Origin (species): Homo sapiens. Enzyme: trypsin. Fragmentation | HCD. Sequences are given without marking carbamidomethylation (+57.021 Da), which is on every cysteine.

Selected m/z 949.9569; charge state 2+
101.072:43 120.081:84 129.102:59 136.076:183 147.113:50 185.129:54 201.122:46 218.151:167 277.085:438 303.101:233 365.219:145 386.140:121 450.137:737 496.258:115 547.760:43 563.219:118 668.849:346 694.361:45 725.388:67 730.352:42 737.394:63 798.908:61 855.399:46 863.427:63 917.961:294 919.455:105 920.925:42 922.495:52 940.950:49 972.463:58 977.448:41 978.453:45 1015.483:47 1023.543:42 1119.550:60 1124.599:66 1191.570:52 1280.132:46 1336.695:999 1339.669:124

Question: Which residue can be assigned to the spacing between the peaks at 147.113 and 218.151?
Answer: Measured gap 71.038 versus residue mass 71.037: a match to alanine (A).

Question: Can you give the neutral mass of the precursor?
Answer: The neutral mass is 1897.899 Da, from (m/z − 1.00728) × 2.

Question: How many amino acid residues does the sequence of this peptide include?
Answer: Peptide length = 17 residues.

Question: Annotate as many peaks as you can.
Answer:
mz,ion
120.081,F immonium
129.102,y_1-H2O
147.113,y_1
185.129,int AL
201.122,y_2-NH3
218.151,y_2
277.085,int EM[+15.9949]
303.101,b_2
365.219,y_3
386.140,b_3-CH4SO
450.137,b_3
496.258,y_4
563.219,b_4
668.849,y_13++
725.388,y_14++
737.394,y_7
798.908,y_15++
863.427,y_16++
917.961,prec-CH4SO++
940.950,prec-H2O++
1124.599,y_11
1336.695,y_13

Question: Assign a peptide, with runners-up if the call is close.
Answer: {"[+42.0106]-MEM[+15.9949]LPDTTGKGALMFAK": "high, 99%"}

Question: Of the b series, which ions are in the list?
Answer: b2, b3 and b4.